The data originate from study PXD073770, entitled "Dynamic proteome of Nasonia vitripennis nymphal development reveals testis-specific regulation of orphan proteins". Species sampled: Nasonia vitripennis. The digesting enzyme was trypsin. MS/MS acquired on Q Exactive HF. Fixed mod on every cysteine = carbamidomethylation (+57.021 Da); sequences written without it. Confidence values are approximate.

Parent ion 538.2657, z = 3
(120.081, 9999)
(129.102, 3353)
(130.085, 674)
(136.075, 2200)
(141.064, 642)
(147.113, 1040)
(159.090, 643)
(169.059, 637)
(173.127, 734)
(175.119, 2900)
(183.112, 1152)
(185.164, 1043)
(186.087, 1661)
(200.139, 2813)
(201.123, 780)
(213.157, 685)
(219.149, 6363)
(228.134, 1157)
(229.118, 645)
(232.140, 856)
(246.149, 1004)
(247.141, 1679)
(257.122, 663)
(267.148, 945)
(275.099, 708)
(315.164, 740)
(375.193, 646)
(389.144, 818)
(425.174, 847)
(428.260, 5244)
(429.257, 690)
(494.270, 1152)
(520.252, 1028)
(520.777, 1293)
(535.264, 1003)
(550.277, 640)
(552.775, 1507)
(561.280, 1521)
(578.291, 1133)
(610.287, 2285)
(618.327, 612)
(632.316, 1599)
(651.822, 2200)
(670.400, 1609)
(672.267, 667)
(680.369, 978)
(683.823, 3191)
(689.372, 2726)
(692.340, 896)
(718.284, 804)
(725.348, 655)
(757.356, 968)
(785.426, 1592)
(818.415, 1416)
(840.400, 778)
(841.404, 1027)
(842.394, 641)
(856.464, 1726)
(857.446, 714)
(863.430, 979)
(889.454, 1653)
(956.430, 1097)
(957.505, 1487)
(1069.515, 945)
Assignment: VFFDM[Oxidation]TADNKPVGR
Confidence: very high
PTMs: oxidation on M5 | Molecular formula: C71H109N19O22S | Calculated monoisotopic mass: 1611.7715 Da | Mass error: +2.3 ppm | Matched intensity: 48% | Protein: Peptidyl-prolyl cis-trans isomerase (100121594, A0A7M7G6B9) | Position in protein: 58-71 | Species: Nasonia vitripennis
Interpreted peaks: 120.081 imm(F) | 175.119 y1 | 219.149 a2 | 232.140 y2 | 247.141 b2 | 428.260 y4 | 520.777 y10-64^2+ | 552.775 y10^2+ | 578.291 y11-64^2+ | 610.287 y11^2+ | 651.822 y12-64^2+ | 670.400 y6 | 683.823 y12^2+ | 757.356 y13^2+ | 785.426 y7 | 856.464 y8 | 957.505 y9